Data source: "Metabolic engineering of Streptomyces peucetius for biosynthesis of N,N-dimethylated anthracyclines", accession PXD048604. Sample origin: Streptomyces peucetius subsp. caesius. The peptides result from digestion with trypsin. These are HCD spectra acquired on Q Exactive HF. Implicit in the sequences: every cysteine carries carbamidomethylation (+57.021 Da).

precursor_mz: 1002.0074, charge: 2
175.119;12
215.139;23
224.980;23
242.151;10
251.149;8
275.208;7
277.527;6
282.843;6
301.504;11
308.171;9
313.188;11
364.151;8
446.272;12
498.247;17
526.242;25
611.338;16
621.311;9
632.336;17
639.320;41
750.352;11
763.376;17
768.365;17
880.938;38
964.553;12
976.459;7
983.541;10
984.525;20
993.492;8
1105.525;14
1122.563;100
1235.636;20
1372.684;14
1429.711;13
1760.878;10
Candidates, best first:
#1 EIPSFGHLPYVMGEGNKK - almost certain
PTMs: none
Intensity explained: 70%
Backbone bonds with an ion: 9 of 17
Source protein: Glutamate--tRNA ligase (gltX, A0ABY6IC94)
Order not shown by the fragments: E1-I2, P3-F5, P9-V11, G13-E14, G15-N16
Interpreted peaks: y(10) = 1122.563, int. PSFGHL = 639.320, y(16)²⁺ = 880.938, int. PSFGH = 526.242, a(2) = 215.139, y(11) = 1235.636, b(7) = 768.365, y(6) = 632.336, y(7) = 763.376, y(10)-NH3 = 1105.525, y(12) = 1372.684, y(13) = 1429.711, y(4) = 446.272, b(7)-H2O = 750.352, y(16) = 1760.878, int. GHL = 308.171, int. HL = 251.149, prec-NH3²⁺ = 993.492, y(2) = 275.208